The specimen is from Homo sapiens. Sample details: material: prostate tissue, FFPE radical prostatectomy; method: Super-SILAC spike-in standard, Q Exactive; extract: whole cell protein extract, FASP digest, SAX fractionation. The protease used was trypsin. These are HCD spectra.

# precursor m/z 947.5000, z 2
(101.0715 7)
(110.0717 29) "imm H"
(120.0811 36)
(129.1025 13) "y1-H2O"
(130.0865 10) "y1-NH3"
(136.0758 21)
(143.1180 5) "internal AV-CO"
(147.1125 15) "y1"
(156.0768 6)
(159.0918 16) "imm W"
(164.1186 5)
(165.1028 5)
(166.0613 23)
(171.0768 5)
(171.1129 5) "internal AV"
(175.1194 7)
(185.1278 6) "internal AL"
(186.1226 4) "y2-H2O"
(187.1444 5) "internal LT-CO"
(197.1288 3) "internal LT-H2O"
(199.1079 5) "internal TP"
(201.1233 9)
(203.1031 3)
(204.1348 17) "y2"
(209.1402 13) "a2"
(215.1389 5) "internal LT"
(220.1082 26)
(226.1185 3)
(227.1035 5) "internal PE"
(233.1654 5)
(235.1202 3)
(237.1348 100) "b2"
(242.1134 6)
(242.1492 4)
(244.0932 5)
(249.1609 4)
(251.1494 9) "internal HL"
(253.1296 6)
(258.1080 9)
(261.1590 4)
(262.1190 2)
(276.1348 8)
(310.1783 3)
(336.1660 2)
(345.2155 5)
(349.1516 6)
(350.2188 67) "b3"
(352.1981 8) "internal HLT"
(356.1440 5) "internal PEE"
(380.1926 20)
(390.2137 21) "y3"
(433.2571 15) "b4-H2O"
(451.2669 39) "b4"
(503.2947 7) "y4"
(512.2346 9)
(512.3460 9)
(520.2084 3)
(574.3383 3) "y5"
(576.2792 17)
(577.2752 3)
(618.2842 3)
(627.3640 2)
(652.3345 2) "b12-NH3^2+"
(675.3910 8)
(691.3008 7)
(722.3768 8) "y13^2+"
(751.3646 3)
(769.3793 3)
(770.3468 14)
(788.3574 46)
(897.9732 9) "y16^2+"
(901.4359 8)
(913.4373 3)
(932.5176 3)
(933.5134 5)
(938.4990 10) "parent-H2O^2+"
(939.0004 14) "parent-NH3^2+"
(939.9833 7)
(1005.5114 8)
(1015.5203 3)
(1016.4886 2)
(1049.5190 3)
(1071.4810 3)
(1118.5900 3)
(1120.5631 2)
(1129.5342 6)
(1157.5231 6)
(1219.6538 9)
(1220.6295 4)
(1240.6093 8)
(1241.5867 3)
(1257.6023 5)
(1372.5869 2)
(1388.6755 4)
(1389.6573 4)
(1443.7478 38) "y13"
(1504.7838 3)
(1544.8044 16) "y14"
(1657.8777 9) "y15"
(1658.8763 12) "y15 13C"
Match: VHLTPEEKTAVN(+0.98)ALWGK (prob. 90%)
Theoretical neutral mass: 1892.9996 Da
Explained intensity: 53%
Backbone bonds with an ion: 9 of 16
Protein match: Hemoglobin subunit delta (HBD, P02042)
Residues: 2-18
Species: Homo sapiens
Precursor neutral mass: 1892.985 Da
Residues whose order the peaks leave open: P5-N12